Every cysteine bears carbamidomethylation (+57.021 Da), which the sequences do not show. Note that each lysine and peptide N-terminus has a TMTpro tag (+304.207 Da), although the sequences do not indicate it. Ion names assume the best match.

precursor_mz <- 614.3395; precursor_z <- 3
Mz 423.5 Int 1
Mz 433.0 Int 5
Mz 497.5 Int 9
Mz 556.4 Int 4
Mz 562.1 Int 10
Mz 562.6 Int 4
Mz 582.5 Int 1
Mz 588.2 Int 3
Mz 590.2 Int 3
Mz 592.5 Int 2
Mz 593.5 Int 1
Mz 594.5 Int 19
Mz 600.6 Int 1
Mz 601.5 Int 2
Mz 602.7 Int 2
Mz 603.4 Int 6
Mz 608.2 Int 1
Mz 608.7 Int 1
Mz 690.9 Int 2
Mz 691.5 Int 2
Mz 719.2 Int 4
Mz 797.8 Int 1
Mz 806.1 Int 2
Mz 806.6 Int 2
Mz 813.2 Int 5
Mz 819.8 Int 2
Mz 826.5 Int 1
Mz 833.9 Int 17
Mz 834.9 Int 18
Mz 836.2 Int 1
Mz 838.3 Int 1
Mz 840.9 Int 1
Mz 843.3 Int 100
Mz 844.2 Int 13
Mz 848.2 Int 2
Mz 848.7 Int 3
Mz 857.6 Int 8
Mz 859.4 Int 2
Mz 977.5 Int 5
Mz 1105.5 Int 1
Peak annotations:
b8++	833.9
y6++ or a2	562.1
y5++	497.5
b5	977.5
y4++	433.0
b3	719.2
b8+++	556.4
Potential peptides:
- EREEEEQKR 95%
Modifications: only the fixed ones | Calculated mass: 1839.9936 Da | Explained intensity: 19% | Bonds covered: 4 of 8 | Protein: U2 small nuclear ribonucleoprotein auxiliary factor 35 kDa subunit-related protein 2 (Zrsr2, Q62377) | Location: 122-130 | Measured neutral mass: 1839.997 Da | Order not shown by the fragments: E1-E3, E6-K8

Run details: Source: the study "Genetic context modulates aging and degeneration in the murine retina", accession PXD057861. Organism: Mus musculus. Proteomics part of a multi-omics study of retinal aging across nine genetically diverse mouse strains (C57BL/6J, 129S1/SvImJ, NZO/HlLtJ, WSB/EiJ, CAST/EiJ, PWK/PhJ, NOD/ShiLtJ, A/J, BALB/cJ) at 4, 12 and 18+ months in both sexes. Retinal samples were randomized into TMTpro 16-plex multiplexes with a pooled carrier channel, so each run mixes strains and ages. The sample: material: retina; mixed conditions: nine mouse strains at 4, 12 and 18 months, both sexes, plus pooled carrier channel. The digesting enzyme was trypsin. Precursors were fragmented using CID; instrument: Orbitrap Eclipse. Fragments were measured at unit resolution, so match them within 0.5 m/z.